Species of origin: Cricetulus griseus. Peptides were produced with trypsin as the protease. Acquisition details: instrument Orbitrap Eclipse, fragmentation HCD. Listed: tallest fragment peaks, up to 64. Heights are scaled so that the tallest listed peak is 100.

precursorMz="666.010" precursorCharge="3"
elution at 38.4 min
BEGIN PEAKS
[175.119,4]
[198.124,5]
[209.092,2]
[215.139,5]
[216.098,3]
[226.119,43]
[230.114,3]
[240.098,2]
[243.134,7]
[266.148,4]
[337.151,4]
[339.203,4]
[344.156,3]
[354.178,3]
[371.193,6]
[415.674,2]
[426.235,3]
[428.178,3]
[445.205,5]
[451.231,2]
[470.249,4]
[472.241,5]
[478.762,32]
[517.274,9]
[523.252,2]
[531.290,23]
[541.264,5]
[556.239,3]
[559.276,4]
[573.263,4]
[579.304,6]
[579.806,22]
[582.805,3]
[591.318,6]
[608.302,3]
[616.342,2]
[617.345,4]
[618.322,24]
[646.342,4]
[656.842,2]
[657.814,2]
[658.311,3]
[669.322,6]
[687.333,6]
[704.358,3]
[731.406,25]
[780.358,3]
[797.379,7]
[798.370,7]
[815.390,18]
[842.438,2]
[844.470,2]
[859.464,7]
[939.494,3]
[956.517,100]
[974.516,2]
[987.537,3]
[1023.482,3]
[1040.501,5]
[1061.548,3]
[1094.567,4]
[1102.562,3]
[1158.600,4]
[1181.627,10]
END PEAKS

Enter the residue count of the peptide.
It contains 18 residues.

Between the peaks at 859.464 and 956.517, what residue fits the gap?
The separation is 97.053, consistent with proline (P) at residue mass 97.053.

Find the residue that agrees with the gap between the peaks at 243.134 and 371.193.
The spacing of 128.059 matches glutamine (Q), whose residue mass is 128.059.

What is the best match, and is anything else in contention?
LEQTSQQPQPQLSPATSR (confident, 99%)

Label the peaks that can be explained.
175.119 -> y1+ | 198.124 -> internal QP-CO | 215.139 -> a2+ | 216.098 -> internal SQ | 226.119 -> internal QP | 230.114 -> internal QT | 243.134 -> b2+ | 266.148 -> y5++ | 339.203 -> internal PQL | 344.156 -> internal SQQ | 354.178 -> internal QQP | 371.193 -> b3+ | 426.235 -> internal PQLS | 445.205 -> internal QTSQ | 451.231 -> internal QPQP | 470.249 -> y9-NH3++ | 472.241 -> b4+ | 478.762 -> y9++ | 531.290 -> y5+ | 541.264 -> b5-H2O+ | 559.276 -> b5+ | 582.805 -> y11-NH3++ | 591.318 -> y11++ | 618.322 -> y6+ | 646.342 -> y12-H2O++ | 669.322 -> b6-H2O+ | 687.333 -> b6+ | 731.406 -> y7+ | 797.379 -> b7-H2O+ | 798.370 -> b7-NH3+ | 815.390 -> b7+ | 842.438 -> y8-NH3+ | 859.464 -> y8+ | 939.494 -> y9-NH3+ | 956.517 -> y9+ | 1023.482 -> b9-NH3+ | 1040.501 -> b9+ | 1181.627 -> y11+

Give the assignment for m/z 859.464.
The peak at m/z 859.464 is the ion y8+, which here means the last 8 residues (QLSPATSR), charge 1+.

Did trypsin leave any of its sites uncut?
It has none.